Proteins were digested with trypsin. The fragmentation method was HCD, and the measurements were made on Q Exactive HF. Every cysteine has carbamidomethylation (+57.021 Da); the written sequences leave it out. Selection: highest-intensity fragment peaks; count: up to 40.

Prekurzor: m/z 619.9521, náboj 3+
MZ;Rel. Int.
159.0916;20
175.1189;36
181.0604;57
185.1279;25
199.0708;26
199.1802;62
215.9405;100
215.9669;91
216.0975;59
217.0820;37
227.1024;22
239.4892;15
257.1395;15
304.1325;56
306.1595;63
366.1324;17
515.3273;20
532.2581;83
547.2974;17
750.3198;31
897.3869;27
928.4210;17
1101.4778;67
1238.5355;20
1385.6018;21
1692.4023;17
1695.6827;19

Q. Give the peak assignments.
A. 175.1189: y1 +R, 306.1595: y2 +M, 532.2581: y4 +PE, 750.3198: y6 +SM, 897.3869: y7 +F, 1101.4778: y9 +GF, 1238.5355: y10 +H, 1385.6018: y11 +F, 216.0975: b2 +SQ, 199.0708: b2-NH3, 227.1024: int PE

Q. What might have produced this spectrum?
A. SQSAVFHGFFSMPEMR
Est. probability: 0.99